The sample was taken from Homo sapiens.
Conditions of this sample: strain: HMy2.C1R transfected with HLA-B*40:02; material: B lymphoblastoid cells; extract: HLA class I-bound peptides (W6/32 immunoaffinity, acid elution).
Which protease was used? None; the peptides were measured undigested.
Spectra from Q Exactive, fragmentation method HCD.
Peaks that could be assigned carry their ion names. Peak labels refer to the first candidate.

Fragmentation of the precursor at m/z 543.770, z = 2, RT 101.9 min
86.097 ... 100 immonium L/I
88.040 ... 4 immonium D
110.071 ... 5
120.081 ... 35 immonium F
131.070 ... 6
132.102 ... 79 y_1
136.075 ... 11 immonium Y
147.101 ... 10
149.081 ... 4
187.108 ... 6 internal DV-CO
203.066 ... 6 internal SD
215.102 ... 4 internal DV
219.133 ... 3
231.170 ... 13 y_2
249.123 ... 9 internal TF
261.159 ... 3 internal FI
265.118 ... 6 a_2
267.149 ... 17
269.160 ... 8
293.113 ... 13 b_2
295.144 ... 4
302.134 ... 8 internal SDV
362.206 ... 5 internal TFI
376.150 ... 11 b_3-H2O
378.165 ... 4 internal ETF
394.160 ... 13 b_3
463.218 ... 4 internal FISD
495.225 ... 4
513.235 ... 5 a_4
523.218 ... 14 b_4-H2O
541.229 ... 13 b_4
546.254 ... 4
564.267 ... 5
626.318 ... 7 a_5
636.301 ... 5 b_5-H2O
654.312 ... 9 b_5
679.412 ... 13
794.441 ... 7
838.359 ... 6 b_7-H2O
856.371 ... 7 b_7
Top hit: YETFISDVL
Assignment confidence: very strong
Also possible: none
Monoisotopic mass: 1085.5281 Da | Bond coverage: 6 of 8 | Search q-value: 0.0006 | Order taken from the database: Y1-E2, S6-D7